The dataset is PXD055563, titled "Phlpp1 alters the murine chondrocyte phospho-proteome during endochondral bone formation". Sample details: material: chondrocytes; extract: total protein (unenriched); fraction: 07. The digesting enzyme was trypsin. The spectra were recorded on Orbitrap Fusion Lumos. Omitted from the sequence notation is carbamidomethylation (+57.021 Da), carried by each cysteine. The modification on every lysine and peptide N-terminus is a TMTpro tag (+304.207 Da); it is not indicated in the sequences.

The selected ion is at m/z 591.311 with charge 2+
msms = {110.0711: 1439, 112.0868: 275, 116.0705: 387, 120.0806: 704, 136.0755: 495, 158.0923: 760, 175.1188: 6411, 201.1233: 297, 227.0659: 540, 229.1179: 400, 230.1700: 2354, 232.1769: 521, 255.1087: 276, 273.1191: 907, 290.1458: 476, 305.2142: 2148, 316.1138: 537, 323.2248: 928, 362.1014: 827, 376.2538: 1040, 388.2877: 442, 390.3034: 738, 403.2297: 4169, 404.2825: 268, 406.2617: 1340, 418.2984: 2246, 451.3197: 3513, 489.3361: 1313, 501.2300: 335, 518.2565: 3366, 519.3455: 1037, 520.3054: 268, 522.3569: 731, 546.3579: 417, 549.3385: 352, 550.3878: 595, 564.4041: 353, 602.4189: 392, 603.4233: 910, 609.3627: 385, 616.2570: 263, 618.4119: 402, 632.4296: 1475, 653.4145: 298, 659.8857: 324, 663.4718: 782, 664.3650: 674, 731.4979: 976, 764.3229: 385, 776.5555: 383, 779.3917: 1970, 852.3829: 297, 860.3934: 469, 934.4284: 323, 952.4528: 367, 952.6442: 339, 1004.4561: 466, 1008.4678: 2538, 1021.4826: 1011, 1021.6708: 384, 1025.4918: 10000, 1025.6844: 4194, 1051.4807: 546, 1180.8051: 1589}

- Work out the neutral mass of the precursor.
  1180.607 Da [(m/z − 1.00728) × 2].

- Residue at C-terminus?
  R, that is, arginine.

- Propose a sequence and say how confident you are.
  LMDDLDR
P(correct): 99%

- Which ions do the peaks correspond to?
  175.1188 [y1] | 403.2297 [y3] | 518.2565 [y4] | 418.2984 [b1] | 305.2142 [intact tag] | 779.3917 [b4] | 273.1191 [y2-NH3] | 362.1014 [internal MDD] | 158.0923 [y1-NH3] | 390.3034 [a1] | 664.3650 [b3] | 290.1458 [y2] | 764.3229 [y6] | 549.3385 [b2] | 501.2300 [y4-NH3] | 112.0868 [immonium R-NH3] | 616.2570 [y5-NH3]